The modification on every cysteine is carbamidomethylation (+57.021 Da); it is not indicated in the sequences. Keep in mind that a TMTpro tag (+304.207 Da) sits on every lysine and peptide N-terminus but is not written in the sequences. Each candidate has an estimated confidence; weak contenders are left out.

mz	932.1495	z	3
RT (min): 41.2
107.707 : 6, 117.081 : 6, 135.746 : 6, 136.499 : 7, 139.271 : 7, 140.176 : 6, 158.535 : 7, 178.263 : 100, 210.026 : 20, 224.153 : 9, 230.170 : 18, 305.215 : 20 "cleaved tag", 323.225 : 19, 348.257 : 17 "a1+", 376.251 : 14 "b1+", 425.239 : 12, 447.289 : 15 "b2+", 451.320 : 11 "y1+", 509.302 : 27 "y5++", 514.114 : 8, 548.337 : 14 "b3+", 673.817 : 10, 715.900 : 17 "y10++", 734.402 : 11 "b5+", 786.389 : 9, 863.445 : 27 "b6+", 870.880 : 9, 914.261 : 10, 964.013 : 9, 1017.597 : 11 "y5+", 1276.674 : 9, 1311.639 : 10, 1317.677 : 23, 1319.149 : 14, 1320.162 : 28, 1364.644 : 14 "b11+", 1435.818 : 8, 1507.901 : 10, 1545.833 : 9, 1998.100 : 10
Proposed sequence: AATGEEVSAEDLGGADLHCRK (confident)
Formula: C104[13C]14H194N30[15N]4O41S
Error: +1.9 ppm
Intensity explained: 33%
Cleavages seen: 8 of 20
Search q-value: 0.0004
Source protein: Methylcrotonoyl-CoA carboxylase beta chain, mitochondrial (Mccc2, Q3ULD5)
Neutral mass: 2793.427 Da

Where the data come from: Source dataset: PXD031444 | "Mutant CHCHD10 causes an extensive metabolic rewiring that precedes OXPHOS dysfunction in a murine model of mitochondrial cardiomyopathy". organism=Mus musculus. Conditions of this sample: material: heart. Digestion: trypsin. MS/MS on Orbitrap Fusion Lumos, fragmentation by HCD.